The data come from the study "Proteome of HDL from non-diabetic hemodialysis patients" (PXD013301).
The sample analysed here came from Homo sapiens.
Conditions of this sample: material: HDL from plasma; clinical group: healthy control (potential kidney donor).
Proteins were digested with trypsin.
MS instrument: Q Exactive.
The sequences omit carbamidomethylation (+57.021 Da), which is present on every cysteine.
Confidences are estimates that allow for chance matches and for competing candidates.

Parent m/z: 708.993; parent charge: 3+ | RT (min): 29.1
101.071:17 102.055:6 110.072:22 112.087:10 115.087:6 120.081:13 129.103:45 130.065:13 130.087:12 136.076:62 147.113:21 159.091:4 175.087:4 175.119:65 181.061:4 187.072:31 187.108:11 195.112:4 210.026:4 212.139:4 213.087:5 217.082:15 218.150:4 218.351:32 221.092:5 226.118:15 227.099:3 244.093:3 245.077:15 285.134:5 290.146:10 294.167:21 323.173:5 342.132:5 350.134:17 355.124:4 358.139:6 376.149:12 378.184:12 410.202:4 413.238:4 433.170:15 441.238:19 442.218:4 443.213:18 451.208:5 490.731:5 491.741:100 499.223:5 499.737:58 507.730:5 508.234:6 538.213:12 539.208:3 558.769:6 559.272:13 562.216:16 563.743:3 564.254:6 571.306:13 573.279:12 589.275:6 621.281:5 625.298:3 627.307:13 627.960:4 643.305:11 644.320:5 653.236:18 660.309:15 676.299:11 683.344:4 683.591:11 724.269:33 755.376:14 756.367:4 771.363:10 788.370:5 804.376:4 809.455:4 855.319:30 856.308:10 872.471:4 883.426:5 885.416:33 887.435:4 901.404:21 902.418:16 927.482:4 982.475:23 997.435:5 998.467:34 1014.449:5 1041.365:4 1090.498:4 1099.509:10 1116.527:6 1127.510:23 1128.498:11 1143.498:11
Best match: EAQKWNQPWLEFDM[Oxidation]MR
Estimated probability: 0.35
Next best: EAQKWNQPWLEFDMM[Oxidation]R - 0.30
The site of the modification is ambiguous.
Precursor neutral mass: 2123.957 Da
Assigned peaks for the leading candidate:
491.741	b8^2
175.119	y1
998.467	y15^2
885.416	b7
982.475	b8
901.404	b14-H2O^2
443.213	b7^2
101.071	Imm-Q
120.081	Imm-F
676.299	y10-NH3^2
1143.498	y8
112.087	Imm-R-NH3
102.055	a1
159.091	Imm-W
227.099	y3^2
563.743	y8-NH3^2